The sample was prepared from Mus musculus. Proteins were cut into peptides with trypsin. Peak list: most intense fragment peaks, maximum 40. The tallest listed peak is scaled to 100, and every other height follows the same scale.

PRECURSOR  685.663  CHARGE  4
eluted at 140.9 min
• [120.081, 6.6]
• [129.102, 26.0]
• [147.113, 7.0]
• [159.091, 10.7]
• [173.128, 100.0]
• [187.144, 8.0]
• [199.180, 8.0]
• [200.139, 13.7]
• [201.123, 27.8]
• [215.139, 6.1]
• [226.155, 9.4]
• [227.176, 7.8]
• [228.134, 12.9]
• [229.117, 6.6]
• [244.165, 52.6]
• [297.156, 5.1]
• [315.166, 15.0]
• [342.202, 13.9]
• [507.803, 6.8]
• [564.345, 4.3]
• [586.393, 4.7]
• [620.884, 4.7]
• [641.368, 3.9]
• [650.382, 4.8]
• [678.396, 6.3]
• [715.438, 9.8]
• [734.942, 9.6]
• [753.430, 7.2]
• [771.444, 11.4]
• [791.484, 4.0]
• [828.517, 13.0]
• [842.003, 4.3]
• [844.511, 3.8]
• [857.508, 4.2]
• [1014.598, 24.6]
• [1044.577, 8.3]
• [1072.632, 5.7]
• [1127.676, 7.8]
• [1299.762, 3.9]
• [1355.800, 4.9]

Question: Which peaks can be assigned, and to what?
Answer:
- y1-H2O, 129.102
- y1, 147.113
- immonium W, 159.091
- a2, 173.128
- internal LT-CO, 187.144
- internal LL-CO, 199.180
- internal LN-CO, 200.139
- b2, 201.123
- internal LT, 215.139
- y2-H2O, 226.155
- internal LL, 227.176
- internal LN, 228.134
- internal LD, 229.117
- y2, 244.165
- b3-H2O, 297.156
- b3, 315.166
- internal LLD, 342.202
- y8(2+), 507.803
- y9(2+), 564.345
- y5, 586.393
- y10(2+), 620.884
- y11(2+), 678.396
- y6, 715.438
- y12(2+), 734.942
- y13(2+), 791.484
- y7, 828.517
- y14(2+), 842.003
- b8, 857.508
- y8, 1014.598
- y9, 1127.676
- y11, 1355.800

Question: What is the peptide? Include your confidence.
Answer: SLNLSLKTSLTLLDLIWLEKTIPK
Confidence: 99%

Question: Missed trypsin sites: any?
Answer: 2 altogether: after K7 and K20.

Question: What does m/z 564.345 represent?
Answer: The ion observed at m/z 564.345 is y9(2+). It represents the last 9 residues (IWLEKTIPK), charge 2+.